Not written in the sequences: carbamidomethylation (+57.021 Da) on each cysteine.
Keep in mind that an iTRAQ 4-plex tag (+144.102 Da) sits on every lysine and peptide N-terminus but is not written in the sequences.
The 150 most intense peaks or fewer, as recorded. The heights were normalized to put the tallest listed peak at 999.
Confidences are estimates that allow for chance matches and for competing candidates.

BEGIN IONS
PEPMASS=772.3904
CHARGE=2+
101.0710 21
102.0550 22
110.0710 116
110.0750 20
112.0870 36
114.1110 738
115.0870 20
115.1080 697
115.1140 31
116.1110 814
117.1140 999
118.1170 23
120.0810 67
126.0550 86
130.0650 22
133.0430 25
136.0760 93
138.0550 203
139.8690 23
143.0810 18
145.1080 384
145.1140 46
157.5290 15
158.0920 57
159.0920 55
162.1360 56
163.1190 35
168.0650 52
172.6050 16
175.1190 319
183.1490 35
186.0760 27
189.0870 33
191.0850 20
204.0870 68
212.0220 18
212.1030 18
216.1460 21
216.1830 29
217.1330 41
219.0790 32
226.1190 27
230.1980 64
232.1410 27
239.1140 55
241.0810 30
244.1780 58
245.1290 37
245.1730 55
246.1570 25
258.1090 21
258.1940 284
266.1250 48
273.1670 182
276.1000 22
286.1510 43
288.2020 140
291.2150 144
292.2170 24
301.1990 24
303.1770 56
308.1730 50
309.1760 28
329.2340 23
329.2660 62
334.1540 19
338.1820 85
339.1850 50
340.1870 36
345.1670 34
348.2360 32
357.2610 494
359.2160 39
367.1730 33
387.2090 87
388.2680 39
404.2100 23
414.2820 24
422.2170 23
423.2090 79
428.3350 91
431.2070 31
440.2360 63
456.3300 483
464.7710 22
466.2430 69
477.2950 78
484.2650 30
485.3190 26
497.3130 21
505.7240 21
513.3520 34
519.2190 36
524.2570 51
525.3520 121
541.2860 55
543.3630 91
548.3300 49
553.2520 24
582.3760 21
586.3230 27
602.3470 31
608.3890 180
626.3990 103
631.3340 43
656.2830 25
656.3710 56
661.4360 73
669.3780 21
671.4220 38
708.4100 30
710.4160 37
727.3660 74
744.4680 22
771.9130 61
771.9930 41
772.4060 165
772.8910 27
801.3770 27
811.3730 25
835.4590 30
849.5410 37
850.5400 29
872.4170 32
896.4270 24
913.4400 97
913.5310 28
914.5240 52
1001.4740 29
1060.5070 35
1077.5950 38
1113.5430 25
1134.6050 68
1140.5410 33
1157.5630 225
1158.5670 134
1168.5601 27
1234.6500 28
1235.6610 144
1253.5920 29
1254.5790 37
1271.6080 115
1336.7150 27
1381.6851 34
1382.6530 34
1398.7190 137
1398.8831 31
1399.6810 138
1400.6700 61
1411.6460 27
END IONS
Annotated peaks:
mz,ion
101.0710,Q immonium
110.0710,H immonium
112.0870,R-17 immonium
114.1110,reporter ion
115.1080,reporter ion
115.1140,reporter ion
116.1110,reporter ion
117.1140,reporter ion
118.1170,reporter ion iso1
120.0810,F immonium
145.1080,whole tag
158.0920,y1-17
159.0920,W immonium
175.1190,y1
245.1730,a1
273.1670,b1
286.1510,y2-17
303.1770,y2
359.2160,a2
367.1730,int. THQ
387.2090,b2
423.2090,y3-17
431.2070,int. PFW
440.2360,y3
484.2650,b3
524.2570,y4-17
541.2860,y4
553.2520,int. WTHQ
631.3340,b4
727.3660,y5
896.4270,y6-17
913.4400,y6
1060.5070,y7
1140.5410,y8-17
1157.5630,y8
1158.5670,y8 iso1
1253.5920,y9-18
1254.5790,y9-17
1271.6080,y9
Sequence: QNPFWWTHQR
Probability: 0.99
Could also be: n/a
Mods: only the fixed ones
Chemical formula: C70[13C]3H98N21[15N]O16
Matched intensity: 49%
Backbone bonds with an ion: 9 of 9
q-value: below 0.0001
Protein: Pre-mRNA-processing-splicing factor 8 (Prpf8, Q99PV0)
Order not shown by the fragments: none

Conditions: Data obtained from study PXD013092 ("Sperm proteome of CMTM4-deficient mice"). Organism: Mus musculus. Experimental condition: material: sperm; itraq mix: Cmtm4 knockout and wild type. The peptides come from proteins digested with trypsin. The instrument was Q Exactive.